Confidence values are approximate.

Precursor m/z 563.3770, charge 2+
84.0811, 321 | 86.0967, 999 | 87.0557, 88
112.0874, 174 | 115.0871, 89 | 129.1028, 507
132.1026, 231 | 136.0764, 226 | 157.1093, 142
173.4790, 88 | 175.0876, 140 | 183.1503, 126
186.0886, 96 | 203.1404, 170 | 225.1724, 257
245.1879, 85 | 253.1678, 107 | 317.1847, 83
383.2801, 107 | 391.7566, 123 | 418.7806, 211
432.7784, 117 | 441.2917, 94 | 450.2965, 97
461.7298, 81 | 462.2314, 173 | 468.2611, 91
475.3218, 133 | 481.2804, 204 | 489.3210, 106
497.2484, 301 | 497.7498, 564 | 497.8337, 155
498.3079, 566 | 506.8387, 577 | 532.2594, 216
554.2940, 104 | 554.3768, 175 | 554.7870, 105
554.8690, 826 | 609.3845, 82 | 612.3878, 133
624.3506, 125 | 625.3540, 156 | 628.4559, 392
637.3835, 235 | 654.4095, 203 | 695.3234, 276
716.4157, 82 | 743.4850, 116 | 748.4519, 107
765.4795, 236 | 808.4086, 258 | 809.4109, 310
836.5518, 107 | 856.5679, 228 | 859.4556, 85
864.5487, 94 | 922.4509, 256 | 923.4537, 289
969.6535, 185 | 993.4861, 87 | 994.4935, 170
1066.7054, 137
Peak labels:
| m/z | ion |
|---|---|
| 132.10 | y1 +L |
| 245.19 | y2 +L |
| 628.46 | y5 +RKV |
| 743.49 | y6 +D |
| 856.57 | y7 +L |
| 969.65 | y8 +L |
| 383.28 | b3 +RLL |
| 498.31 | b4 +D |
| 654.41 | b5 +R |
| 391.76 | b6++ +K |
| 441.29 | b7++ +V |
| 497.83 | b8++ +L |
| 253.17 | b2-NH3 |
| 481.28 | b4-NH3 |
| 637.38 | b5-NH3 |
| 765.48 | b6-NH3 |
| 864.55 | b7-NH3 |
| 432.78 | b7-NH3++ |
| 489.32 | b8-NH3++ |
| 554.38 | precursor-H2O++ |
| 554.87 | precursor-NH3++ |
| 84.08 | imm(K-NH3) |
| 86.10 | imm(L/I) |
| 112.09 | imm(R-NH3) |
Call: RLLDRKVLL (0.99)
Formula: C51H96N16O12 | Calculated mass: 1124.7394 Da | Precursor error: +0.1 ppm | Matched intensity: 45% | Cleavages seen: 8 of 8 | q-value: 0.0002 | Taxon: Homo sapiens | Residues whose order the peaks leave open: none

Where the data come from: Source species: Homo sapiens. Sample conditions: run type: fraction series; strain: SK-N-MC expressing HLA-A*02:01; material: cells; health: Ewing sarcoma; treatment: interferon gamma; dose: 100 IU/mL; time: 24 h; extract: HLA class I peptides (bb7.2 immunoprecipitation); fraction: 2. There was no protease digestion in this experiment. Spectra were recorded on Orbitrap Fusion using HCD fragmentation.